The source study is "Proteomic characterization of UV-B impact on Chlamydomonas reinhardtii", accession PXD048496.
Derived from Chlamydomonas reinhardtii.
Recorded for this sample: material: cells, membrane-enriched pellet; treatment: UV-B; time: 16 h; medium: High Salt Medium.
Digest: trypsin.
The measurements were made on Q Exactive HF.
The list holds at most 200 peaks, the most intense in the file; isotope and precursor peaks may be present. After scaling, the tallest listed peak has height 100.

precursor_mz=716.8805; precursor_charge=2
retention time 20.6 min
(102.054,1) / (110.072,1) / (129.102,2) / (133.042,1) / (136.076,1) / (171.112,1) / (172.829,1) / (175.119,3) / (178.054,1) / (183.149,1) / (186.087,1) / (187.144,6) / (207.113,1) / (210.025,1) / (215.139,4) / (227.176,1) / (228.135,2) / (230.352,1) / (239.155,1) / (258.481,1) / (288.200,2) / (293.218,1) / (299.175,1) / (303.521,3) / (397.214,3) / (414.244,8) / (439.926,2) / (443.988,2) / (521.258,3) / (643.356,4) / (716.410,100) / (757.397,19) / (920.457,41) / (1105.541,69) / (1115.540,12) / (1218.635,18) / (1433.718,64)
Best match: TLLGQYNQTPAAR, probability 99%
Formula: C62H101N19O20
Calculated monoisotopic mass: 1431.7470 Da
Mass error: -0.4 ppm
Matched intensity: 47%
Cleavages seen: 7 of 12
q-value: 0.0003
Protein: Uncharacterized protein (CHLRE_03g197350v5, A0A2K3DYR4)
Protein positions: 336-348
Observed mass: 1431.746 Da
Annotation: 175.12 y1 | 414.24 y4 | 643.36 y6 | 757.40 y7 | 920.46 y8 | 1105.54 y10 | 1218.64 y11 | 215.14 b2 | 397.21 y4-NH3 | 187.14 a2 | 171.11 internal LG | 186.09 internal GQ | 227.18 internal LL | 136.08 immonium Y